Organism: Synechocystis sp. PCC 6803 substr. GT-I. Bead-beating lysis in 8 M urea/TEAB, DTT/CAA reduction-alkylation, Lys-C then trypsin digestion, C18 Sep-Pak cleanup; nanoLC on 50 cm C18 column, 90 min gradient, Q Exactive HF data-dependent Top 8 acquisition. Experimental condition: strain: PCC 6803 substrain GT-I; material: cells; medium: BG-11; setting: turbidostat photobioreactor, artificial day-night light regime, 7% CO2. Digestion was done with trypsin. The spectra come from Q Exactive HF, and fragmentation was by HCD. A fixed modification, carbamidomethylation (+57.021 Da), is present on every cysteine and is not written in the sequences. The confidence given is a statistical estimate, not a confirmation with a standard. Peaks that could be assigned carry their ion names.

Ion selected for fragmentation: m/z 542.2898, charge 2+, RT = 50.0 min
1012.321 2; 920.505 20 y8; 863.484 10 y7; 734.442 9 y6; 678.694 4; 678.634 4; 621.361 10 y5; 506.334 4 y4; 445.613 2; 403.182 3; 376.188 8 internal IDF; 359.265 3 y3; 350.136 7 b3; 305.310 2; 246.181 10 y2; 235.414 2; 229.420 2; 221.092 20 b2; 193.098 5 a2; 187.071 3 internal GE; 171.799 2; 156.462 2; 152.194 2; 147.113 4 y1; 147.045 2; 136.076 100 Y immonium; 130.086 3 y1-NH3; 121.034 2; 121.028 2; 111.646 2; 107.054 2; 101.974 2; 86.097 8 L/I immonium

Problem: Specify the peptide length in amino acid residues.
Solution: Length: 9 residues.

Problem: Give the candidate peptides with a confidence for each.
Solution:
1. YGEIDFLVK 99%

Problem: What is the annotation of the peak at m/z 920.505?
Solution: The signal at m/z 920.505 corresponds to y8, namely the last 8 residues (GEIDFLVK), charge 1+.